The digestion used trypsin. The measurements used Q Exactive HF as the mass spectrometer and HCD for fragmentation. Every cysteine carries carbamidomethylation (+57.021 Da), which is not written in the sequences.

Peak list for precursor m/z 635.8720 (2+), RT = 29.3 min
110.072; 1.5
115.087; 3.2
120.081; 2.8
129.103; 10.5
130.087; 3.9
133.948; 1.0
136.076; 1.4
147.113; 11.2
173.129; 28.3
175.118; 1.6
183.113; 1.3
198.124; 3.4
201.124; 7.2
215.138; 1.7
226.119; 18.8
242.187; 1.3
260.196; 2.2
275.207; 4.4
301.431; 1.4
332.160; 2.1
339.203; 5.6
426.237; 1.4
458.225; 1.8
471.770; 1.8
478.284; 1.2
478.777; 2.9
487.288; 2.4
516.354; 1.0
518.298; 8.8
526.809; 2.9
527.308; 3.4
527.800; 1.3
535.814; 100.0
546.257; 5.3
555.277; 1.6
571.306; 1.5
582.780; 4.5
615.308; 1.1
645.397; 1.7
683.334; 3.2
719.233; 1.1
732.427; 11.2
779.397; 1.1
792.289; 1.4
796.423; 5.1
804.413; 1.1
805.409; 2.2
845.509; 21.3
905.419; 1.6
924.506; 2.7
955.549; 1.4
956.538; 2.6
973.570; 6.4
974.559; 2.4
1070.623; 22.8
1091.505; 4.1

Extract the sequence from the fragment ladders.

The neutral mass calculated from the precursor m/z 635.8720 and charge 2+ is 1269.729 Da.

y ladder, starting at 19.018 for water plus a proton, read from the C-terminus:
y1 147.113: +128.095 = K
y2 275.207: +128.094 = K
y4 516.354: +241.147 = tentatively L/I + Q, order unknown
y5 645.397: +129.043 = E
y6 732.427: +87.030 = S
y7 845.509: +113.082 = L/I
y8 973.570: +128.061 = Q
y9 1070.623: +97.053 = P
Spacing between the final y ion and MH+: 200.11 = tentatively L/I + S, or T + V, order unknown

b series | from N-terminus | start H+ (1.007):
b2 201.124: +200.117 = tentatively L/I + S, or T + V, order unknown
b4 426.237: +225.113 = tentatively P + Q, order unknown

These steps get as far as <200.117>PQLSE<241.147>KK, leaving the gaps open. Leu and Ile weigh the same, so both are written L.

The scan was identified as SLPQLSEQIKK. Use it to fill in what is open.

SL accounts for the 200.117 gap (calc. 200.116).
QI accounts for the 241.147 gap (calc. 241.143).
Total: 1269.729 Da calculated, 1269.729 Da from the precursor.

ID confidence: 99%
Peak identities: 129.103 y1-18; 130.087 y1-17; 147.113 y1; 173.129 a2; 183.113 b2-18; 198.124 internal PQ-28; 201.124 b2; 226.119 internal PQ; 242.187 internal IK; 275.207 y2; 339.203 internal LPQ; 426.237 b4; 458.225 internal QLSE; 478.284 y8-18^2; 478.777 y8-17^2; 487.288 y8^2; 516.354 y4; 526.809 y9-18^2; 527.308 y9-18^2 iso1; 535.814 y9^2; 555.277 internal PQLSE; 645.397 y5; 683.334 internal PQLSEQ; 732.427 y6; 845.509 y7; 956.538 y8-17; 973.570 y8; 1070.623 y9